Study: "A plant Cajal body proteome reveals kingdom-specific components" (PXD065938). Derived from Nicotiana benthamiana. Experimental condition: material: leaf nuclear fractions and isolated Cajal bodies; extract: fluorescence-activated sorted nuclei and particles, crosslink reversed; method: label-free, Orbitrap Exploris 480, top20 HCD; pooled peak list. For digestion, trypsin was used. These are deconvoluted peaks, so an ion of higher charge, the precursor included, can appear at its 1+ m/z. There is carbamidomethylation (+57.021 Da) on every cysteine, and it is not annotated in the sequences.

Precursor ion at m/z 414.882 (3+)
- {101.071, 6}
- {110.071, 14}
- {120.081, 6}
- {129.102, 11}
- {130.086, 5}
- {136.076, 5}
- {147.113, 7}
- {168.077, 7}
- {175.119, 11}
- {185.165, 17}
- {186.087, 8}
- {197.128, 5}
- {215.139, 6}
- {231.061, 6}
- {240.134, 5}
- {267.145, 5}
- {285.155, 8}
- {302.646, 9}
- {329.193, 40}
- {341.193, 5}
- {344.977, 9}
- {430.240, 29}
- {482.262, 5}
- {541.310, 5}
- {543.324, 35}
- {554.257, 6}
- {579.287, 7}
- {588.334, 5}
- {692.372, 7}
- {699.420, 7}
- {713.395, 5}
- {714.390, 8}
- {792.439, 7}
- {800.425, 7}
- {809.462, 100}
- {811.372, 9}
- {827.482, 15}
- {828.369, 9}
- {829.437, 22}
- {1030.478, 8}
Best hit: LVDDSATSLHGK (prob. 90%)
Modified residues: none; Monoisotopic mass: 1241.6252 Da; Backbone bonds with an ion: 6 of 11; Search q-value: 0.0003; Neutral mass: 1241.624 Da; Order not shown by the fragments: L1-V2, A6-T7, S8-L9, H10-G11
Explained peaks: 147.113 y(1) | 341.193 y(3) | 541.310 y(5) | 713.395 y(7) | 800.425 y(8) | 1030.478 y(10) | 129.102 y(1)-H2O | 130.086 y(1)-NH3 | 185.165 a(2) | 110.071 imm. H